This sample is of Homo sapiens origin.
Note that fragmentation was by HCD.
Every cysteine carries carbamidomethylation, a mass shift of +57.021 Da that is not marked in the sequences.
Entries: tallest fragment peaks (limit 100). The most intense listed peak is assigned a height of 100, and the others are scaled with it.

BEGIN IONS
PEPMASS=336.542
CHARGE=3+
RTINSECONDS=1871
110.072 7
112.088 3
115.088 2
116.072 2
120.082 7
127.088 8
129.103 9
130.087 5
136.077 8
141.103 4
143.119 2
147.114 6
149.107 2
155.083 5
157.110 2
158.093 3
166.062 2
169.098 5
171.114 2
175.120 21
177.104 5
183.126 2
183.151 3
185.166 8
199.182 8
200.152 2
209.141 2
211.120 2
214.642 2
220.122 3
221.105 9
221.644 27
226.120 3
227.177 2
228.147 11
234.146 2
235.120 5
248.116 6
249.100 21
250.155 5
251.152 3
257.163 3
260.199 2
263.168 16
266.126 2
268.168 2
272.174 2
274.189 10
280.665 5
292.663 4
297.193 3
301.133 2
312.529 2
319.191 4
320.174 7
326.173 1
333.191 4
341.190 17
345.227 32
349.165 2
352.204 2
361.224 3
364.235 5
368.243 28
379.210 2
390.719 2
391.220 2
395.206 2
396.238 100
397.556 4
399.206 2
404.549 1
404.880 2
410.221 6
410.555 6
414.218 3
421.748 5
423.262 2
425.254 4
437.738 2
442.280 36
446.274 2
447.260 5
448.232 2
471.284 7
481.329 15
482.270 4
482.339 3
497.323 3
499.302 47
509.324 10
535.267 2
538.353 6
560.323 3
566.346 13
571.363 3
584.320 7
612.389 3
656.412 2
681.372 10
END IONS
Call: RAPALGPAVR
P(correct): 99%
Competing matches: none found
Elemental formula: C44H78N16O11
Organism: Homo sapiens
Observed mass: 1006.604 Da
Assignments: 112.088 [immonium R-NH3], 127.088 [internal GP-CO], 141.103 [internal AP-CO], 143.119 [internal LG-CO], 155.083 [internal GP], 157.110 [y1-H2O], 158.093 [y1-NH3], 169.098 [internal AP], 171.114 [internal LG], 175.120 [y1], 200.152 [a2], 211.120 [b2-NH3], 221.644 [y4++], 226.120 [internal GPA], 228.147 [b2], 250.155 [y5++], 257.163 [y2-NH3], 268.168 [internal LGP], 274.189 [y2], 345.227 [y3], 368.243 [a4], 379.210 [b4-NH3], 396.238 [b4], 425.254 [y4-NH3], 442.280 [y4], 481.329 [a5], 499.302 [y5], 509.324 [b5], 538.353 [a6], 566.346 [b6], 612.389 [y6]